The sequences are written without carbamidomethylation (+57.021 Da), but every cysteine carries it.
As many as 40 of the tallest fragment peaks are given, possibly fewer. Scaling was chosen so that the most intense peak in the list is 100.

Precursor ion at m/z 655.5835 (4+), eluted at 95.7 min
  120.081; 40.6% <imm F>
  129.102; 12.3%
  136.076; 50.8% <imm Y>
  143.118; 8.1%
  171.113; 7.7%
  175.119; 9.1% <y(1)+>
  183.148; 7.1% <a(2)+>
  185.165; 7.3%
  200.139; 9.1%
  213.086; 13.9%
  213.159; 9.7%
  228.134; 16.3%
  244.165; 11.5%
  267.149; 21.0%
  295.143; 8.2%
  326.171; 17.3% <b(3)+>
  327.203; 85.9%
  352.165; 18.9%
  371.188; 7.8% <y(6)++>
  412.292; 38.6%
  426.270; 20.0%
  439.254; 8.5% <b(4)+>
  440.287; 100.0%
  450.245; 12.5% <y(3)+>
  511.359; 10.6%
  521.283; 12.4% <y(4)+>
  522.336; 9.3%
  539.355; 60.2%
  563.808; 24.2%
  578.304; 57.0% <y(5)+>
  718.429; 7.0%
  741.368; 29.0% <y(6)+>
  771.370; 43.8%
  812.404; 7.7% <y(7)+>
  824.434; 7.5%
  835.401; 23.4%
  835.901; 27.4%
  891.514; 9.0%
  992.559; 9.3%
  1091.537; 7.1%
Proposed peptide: LPDLPPEKDYKGPIDEAYGAFQR 90%
Mods: none
Monoisotopic mass: 2618.3017 Da
Matched intensity: 29%
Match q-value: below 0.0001
Order not fixed by the main ion series: L1-D3, P5-E16, F21-Q22

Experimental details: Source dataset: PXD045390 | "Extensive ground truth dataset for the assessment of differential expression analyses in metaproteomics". Protein cleavage by trypsin. Tandem mass spectra were obtained on Orbitrap Exploris 480 by means of HCD fragmentation.